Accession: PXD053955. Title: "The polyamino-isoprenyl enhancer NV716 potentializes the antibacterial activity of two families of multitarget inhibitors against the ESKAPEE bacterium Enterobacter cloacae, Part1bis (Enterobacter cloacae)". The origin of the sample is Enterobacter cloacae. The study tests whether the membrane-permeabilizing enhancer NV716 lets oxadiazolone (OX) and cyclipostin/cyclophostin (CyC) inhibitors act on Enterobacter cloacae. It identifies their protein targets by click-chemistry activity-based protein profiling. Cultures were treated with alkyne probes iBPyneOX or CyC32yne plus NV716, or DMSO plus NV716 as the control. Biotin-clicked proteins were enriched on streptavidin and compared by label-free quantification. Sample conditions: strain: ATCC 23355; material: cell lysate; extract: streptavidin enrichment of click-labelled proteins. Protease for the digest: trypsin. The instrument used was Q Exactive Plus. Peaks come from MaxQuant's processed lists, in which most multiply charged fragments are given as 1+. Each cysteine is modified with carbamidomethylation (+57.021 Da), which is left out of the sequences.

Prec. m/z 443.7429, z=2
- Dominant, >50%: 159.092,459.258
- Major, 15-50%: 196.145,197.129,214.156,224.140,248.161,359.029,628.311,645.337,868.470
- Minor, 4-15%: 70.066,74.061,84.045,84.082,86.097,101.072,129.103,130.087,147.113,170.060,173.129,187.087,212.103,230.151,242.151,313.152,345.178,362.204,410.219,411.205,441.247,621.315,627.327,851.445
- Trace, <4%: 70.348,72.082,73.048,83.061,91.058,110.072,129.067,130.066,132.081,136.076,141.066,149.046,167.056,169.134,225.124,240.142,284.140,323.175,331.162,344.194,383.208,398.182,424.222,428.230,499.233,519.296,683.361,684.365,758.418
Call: QLWPNTK
ID confidence: 99%
Calculated mass: 885.4709 Da
Mass error: +0.4 ppm
Bonds covered: 6 of 6
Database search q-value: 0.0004
Residues the ladder does not order: none
Peak assignments:
* 70.066 = P immonium
* 74.061 = T immonium
* 84.045 = Q-NH3 immonium
* 84.082 = K-NH3 immonium
* 86.097 = L/I immonium
* 101.072 = a1
* 129.103 = y1-H2O
* 130.087 = y1-NH3
* 147.113 = y1
* 159.092 = W immonium
* 212.103 = internal PN
* 214.156 = a2
* 224.140 = b2-H2O
* 225.124 = b2-NH3
* 230.151 = y2-H2O
* 242.151 = b2
* 248.161 = y2
* 284.140 = internal WP
* 313.152 = internal PNT
* 323.175 = y5++
* 344.194 = y3-H2O
* 345.178 = y3-NH3
* 362.204 = y3
* 398.182 = internal WPN
* 410.219 = b3-H2O
* 411.205 = b3-NH3
* 428.230 = b3
* 441.247 = y4-H2O
* 459.258 = y4
* 499.233 = internal WPNT
* 621.315 = b5-H2O
* 627.327 = y5-H2O
* 628.311 = y5-NH3
* 645.337 = y5
* 758.418 = y6